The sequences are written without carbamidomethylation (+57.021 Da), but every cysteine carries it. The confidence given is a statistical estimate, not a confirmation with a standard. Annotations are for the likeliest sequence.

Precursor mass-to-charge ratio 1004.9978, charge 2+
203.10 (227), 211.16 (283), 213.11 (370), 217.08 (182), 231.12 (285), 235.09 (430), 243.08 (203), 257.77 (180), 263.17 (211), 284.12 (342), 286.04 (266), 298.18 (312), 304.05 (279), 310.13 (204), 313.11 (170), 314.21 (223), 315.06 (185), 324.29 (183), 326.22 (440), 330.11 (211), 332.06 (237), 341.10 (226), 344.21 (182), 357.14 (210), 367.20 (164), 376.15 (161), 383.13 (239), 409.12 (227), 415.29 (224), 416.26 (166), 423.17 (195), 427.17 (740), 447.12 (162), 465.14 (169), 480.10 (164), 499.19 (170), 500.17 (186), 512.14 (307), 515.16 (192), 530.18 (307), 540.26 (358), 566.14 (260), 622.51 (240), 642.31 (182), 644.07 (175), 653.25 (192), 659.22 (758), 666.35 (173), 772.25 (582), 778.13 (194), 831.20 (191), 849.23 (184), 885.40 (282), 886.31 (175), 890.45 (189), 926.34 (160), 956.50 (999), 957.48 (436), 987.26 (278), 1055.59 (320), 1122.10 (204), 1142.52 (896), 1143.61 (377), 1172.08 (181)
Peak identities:
| m/z | ion |
|---|---|
| 530.18 | y_4+ |
| 659.22 | y_5+ |
| 772.25 | y_6+ |
| 885.40 | y_7+ |
| 956.50 | y_8+ |
| 1055.59 | y_9+ |
| 1142.52 | y_10+ |
| 465.14 | b_4+ |
| 566.14 | b_5+ |
| 286.04 | y_2-NH3+ |
| 512.14 | y_4-H2O+ |
| 332.06 | b_3-H2O+ |
| 447.12 | b_4-H2O+ |
| 778.13 | b_7-H2O+ |
| 849.23 | b_8-H2O+ |
| 235.09 | a_2+ |
| 886.31 | y_7+ isotope |
| 957.48 | y_8+ isotope |
| 1143.61 | y_10+ isotope |
ID: DFSDTETASVALIENLQR (confidence 0.99)
Precursor error: +3.1 ppm
Explained intensity: 41%
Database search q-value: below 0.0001
From protein: Nucleoid occlusion protein (noc, P37524)

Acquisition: Derived from Bacillus subtilis subsp. subtilis NCIB 3610 = ATCC 6051 = DSM 10. Experimental condition: strain: NCIB 3610; material: pellicle biofilm cells; time: 28 h. The peptides come from proteins digested with trypsin. Fragmentation technique: HCD. Fragments were measured at unit resolution, so match them within 0.5 m/z.